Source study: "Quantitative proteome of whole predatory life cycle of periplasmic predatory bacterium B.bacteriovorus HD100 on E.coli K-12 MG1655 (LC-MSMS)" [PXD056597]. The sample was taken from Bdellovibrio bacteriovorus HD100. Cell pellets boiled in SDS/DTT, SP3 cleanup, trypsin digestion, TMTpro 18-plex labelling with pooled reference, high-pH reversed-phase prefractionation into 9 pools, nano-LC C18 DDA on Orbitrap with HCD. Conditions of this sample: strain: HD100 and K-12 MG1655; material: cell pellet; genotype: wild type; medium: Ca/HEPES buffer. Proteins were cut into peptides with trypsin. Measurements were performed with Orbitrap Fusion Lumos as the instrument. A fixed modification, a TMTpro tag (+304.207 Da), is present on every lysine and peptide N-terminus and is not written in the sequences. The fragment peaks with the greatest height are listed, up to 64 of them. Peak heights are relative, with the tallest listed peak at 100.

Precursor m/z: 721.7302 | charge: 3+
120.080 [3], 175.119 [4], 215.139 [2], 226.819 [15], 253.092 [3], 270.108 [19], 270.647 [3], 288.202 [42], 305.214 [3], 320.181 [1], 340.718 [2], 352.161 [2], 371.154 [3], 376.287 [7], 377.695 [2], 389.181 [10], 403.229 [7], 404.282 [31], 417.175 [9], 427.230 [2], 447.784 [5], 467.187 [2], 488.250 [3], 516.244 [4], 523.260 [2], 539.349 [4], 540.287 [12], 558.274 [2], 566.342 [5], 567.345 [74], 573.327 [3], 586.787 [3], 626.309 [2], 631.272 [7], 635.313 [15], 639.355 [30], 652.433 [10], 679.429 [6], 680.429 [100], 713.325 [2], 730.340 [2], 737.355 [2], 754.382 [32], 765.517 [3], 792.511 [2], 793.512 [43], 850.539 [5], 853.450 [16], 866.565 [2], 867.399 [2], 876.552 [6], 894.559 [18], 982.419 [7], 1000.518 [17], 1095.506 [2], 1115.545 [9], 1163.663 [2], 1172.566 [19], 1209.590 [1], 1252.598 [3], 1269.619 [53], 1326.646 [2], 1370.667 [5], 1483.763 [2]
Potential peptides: {"VYILTPGDFVDVHDLR": "99%"}
Mods: only the fixed ones
Elemental formula: C94[13C]7H156N22[15N]2O28
Intensity explained: 90%
Bonds covered: 15 of 15
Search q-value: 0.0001
Organism: Bdellovibrio bacteriovorus
Observed mass: 2162.169 Da
Residues the ladder does not order: none
Assignments:
120.08	F immonium
175.12	y1+
215.14	LT internal
253.09	HD internal
270.11	PGD internal
270.65	y4++
288.20	y2+
305.21	tag ion
320.18	y5++
352.16	DVH internal
371.15	TPGD internal
376.29	a1+
377.70	y6++
403.23	y3+
404.28	b1+
417.18	PGDF internal
427.23	y7++
467.19	DVHD internal
516.24	PGDFV internal
523.26	y4-NH3+
539.35	a2+
540.29	y4+
558.27	y9++
567.35	b2+
586.79	y10++
626.31	y11-H2O++
631.27	PGDFVD internal
635.31	y11++
639.36	y5+
652.43	a3+
680.43	b3+
737.36	y6-NH3+
754.38	y6+
765.52	a4+
793.51	b4+
853.45	y7+
866.57	a5+
876.55	b5-H2O+
894.56	b5+
1000.52	y8+
1115.55	y9+
1163.66	b8+
1172.57	y10+
1252.60	y11-NH3+
1269.62	y11+
1370.67	y12+
1483.76	y13+